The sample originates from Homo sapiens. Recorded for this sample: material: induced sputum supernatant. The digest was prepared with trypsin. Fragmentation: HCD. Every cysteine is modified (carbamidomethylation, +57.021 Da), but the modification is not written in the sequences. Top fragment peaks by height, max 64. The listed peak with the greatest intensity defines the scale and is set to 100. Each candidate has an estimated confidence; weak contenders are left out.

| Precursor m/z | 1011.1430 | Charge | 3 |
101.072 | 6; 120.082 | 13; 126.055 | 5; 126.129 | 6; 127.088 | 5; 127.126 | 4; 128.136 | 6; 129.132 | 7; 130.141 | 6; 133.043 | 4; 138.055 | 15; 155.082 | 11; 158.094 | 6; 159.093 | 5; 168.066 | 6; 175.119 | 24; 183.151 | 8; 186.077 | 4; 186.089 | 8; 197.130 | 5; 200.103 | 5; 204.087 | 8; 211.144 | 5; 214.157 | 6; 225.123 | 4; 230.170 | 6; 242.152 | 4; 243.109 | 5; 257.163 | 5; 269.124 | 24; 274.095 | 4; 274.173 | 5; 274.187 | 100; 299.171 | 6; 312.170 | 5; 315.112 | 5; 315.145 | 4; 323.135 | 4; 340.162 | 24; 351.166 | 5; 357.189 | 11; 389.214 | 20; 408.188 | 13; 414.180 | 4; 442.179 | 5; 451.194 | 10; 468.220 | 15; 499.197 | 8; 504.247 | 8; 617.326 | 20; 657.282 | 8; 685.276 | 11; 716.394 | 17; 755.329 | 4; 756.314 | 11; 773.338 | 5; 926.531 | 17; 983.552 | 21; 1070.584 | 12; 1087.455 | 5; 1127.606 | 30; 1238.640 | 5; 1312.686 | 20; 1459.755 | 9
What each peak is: y1 at 175.119, y2 at 274.187, y3 at 389.214, y5 at 617.326, y6 at 716.394, y8 at 926.531, y9 at 983.552, y10 at 1070.584, y11 at 1127.606, y13 at 1312.686, y14 at 1459.755, y1-17 at 158.094, y12-17 at 1238.640, b10-18 at 1087.455, a2 at 257.163, int. PG-28 at 127.088, int. PG at 155.082, int. PI-28 at 183.151, int. NA at 186.089, int. AQ at 200.103, int. PI at 211.144, int. GNA at 243.109, int. PGN at 269.124, int. GWA at 315.145, int. APGN at 340.162, int. PGNAQ at 468.220, immonium Q at 101.072, immonium F at 120.082, immonium C(cam) at 133.043, immonium W at 159.093
Suggested sequence: [+43.0058]-QLGCGWAMSAPGNAQFGQGSGPIVLDDVR (0.90)
Elemental formula: C129H199N39O42S2 | Mass error: -0.1 ppm | Matched intensity: 67% | Protein's organism: Homo sapiens | Precursor neutral mass: 3030.407 Da | Order not fixed by the main ion series: Q1-Q15, G17-Q18, P22-I23, L25-D26